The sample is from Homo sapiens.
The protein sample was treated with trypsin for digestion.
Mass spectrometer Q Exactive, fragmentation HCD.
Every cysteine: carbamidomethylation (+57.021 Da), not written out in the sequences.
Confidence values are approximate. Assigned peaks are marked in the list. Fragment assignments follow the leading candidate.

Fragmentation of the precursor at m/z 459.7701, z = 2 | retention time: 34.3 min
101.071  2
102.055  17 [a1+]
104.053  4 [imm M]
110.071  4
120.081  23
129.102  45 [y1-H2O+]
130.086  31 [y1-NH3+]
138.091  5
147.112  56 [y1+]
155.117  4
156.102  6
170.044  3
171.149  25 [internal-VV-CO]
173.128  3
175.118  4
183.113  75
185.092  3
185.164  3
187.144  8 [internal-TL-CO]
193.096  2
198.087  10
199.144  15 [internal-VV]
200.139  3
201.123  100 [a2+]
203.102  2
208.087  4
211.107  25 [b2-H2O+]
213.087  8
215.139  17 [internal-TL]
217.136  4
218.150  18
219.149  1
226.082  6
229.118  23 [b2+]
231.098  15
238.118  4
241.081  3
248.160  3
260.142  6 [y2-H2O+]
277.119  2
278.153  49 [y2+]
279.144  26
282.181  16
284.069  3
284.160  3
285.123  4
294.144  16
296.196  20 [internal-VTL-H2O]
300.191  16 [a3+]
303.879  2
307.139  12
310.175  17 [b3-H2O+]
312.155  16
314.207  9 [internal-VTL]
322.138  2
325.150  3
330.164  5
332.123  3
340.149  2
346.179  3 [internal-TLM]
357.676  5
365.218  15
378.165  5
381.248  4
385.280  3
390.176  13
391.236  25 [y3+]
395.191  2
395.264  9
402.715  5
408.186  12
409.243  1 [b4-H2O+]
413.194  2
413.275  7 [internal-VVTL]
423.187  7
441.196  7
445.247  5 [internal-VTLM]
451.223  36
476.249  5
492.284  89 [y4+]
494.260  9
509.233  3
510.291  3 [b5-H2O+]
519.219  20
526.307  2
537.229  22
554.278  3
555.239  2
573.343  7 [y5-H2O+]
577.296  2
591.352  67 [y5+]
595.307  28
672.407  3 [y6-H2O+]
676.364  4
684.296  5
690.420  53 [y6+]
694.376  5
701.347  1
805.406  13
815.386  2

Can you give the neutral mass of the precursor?
Take the m/z, subtract 1.00728, multiply what remains by 2, and you get 917.526 Da.

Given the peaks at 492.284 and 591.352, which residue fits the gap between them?
Gap of 99.068 observed, consistent with residue mass 99.068 for valine (V).

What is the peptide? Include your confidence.
1. EVVVTLMK (high, 99%)